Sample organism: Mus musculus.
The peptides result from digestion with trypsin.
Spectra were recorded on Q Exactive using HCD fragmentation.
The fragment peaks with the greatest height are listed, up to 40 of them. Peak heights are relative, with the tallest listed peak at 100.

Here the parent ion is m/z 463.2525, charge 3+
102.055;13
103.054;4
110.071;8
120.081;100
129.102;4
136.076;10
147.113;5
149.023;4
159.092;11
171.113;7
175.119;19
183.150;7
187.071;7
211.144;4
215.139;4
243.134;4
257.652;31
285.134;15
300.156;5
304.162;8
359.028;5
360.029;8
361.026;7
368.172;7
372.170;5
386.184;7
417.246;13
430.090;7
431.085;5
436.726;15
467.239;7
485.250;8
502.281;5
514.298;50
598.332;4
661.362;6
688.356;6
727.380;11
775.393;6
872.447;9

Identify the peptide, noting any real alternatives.
FHTVIEFPLER
Confidence: confident

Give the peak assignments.
* 120.081 = F immonium
* 514.298 = y4
* 257.652 = y4^2
* 175.119 = y1
* 285.134 = b2
* 417.246 = y3
* 102.055 = E immonium
* 727.380 = b6
* 110.071 = H immonium
* 485.250 = b4
* 304.162 = y2
* 183.150 = internal PL-CO
* 467.239 = b4-H2O
* 386.184 = b3
* 368.172 = b3-H2O
* 661.362 = y5
* 211.144 = internal PL
* 215.139 = internal IE-CO
* 598.332 = b5
* 243.134 = internal IE

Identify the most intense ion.
The peak at m/z 120.081 comes from F immonium, that is, the immonium ion of phenylalanine.